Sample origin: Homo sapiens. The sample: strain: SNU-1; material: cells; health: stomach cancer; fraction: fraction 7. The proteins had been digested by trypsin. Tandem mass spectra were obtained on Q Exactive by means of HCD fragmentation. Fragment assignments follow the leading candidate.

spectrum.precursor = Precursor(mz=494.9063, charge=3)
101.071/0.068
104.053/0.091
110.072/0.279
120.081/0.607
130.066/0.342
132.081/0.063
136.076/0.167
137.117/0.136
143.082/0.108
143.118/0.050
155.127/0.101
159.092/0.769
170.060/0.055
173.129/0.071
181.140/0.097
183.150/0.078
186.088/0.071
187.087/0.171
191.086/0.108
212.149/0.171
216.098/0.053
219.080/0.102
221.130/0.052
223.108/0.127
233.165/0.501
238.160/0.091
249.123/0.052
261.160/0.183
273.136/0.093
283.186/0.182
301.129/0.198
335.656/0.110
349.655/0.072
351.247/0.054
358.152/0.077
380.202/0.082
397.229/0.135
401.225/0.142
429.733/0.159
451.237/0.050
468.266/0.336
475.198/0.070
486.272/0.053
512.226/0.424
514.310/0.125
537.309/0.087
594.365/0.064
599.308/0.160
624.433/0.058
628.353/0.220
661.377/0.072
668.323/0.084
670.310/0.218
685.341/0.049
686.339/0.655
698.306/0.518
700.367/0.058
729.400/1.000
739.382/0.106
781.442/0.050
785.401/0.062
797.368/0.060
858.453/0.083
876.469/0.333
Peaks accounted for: 155.127 -> y1 +K(+8), 212.149 -> y2 +G, 283.186 -> y3 +A, 397.229 -> y4 +N, 468.266 -> y5 +A, 599.308 -> y6 +M, 686.339 -> y7 +S, 785.401 -> y8 +V, 301.129 -> b2 +HY, 358.152 -> b3 +G, 512.226 -> b5 +PG, 698.306 -> b6 +W, 349.655 -> b6(2+), 797.368 -> b7 +V, 137.117 -> y1-18, 380.202 -> y4-17, 451.237 -> y5-17, 668.323 -> y7-18, 273.136 -> a2, 670.310 -> a6, 186.088 -> int AN, 191.086 -> int SM-28, 219.080 -> int SM, 104.053 -> immonium M, 110.072 -> immonium H, 136.076 -> immonium Y, 159.092 -> immonium W
ID: HYGPGWVSMANAGK(+8)
Probability correct: 99%
Alternatives: none found
Modified residues: a heavy SILAC label on K14 | Calculated monoisotopic mass: 1481.6965 Da | Precursor error: +0.4 ppm | Matched intensity: 49% | Bonds covered: 11 of 13 | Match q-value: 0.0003 | Species: Homo sapiens | Observed mass: 1481.697 Da | Order not fixed by the main ion series: H1-Y2, P4-G5